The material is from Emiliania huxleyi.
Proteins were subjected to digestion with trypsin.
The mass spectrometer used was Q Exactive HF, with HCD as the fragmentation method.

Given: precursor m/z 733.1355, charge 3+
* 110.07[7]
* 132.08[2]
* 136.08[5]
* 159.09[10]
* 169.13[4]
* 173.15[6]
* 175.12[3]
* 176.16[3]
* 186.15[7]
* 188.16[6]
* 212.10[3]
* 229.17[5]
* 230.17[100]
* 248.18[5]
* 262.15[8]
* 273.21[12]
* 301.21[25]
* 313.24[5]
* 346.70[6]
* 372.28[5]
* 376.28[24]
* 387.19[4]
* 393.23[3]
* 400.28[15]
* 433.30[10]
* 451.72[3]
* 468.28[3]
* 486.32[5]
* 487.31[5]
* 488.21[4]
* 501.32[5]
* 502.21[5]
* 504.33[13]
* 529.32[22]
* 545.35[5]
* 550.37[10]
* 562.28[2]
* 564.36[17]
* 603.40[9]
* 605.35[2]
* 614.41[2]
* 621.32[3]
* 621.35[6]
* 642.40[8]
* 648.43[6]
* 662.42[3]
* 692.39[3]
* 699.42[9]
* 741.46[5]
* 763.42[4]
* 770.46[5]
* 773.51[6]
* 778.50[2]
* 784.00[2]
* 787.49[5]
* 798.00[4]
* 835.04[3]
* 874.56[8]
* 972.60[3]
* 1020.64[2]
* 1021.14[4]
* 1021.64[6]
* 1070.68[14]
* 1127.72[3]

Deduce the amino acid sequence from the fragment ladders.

The precursor at m/z 733.1355 with charge 3+ has a neutral mass of 2196.385 Da.

y ladder (C-terminus first), start = water + proton (19.018):
y1 376.28: +357.26 = K(+229.16)
y2 504.33: +128.05 = Q
y3 603.40: +99.07 = V
y5 773.51: +170.11 = a mass that would fit A + V, or G + L/I
y6 874.56: +101.05 = T
y8 1070.68: +196.12 = a mass that would fit P + V
MH+ - last y ion: 1126.71 = an unassigned stretch

Start at 1.007 (a proton) and follow the b series from the N-terminus:
b1 301.21: +300.20 = A with the terminal +229.16
b2 400.28: +99.07 = V
b3 529.32: +129.04 = E
b4 642.40: +113.08 = L/I
b5 699.42: +57.02 = G
b6 770.46: +71.04 = A
b7 1127.72: +357.26 = K(+229.16)

From these steps alone: (tmt)-AVELGAK(tmt)<196.12>T<170.11>VQK(tmt). Mass does not tell L from I, so L stands for either.

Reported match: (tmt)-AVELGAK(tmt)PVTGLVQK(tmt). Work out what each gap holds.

The gap of 196.12 is PV, calculated 196.121.
The gap of 170.11 is GL, calculated 170.106.
Peptide mass: 2196.381 Da (calculated).

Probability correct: 99%
Peak assignments: 230.17 -> whole tag, 273.21 -> a(1), 301.21 -> b(1), 372.28 -> a(2), 376.28 -> y(1), 400.28 -> b(2), 468.28 -> int. PVTGL, 486.32 -> y(2)-H2O, 501.32 -> a(3), 504.33 -> y(2), 529.32 -> b(3), 564.36 -> b(7)^2, 603.40 -> y(3), 614.41 -> a(4), 642.40 -> b(4), 662.42 -> b(9)^2, 699.42 -> b(5), 741.46 -> b(11)^2, 770.46 -> b(6), 773.51 -> y(5), 778.50 -> y(11)^2, 798.00 -> b(12)^2, 835.04 -> y(12)^2, 874.56 -> y(6), 1070.68 -> y(8), 1127.72 -> b(7)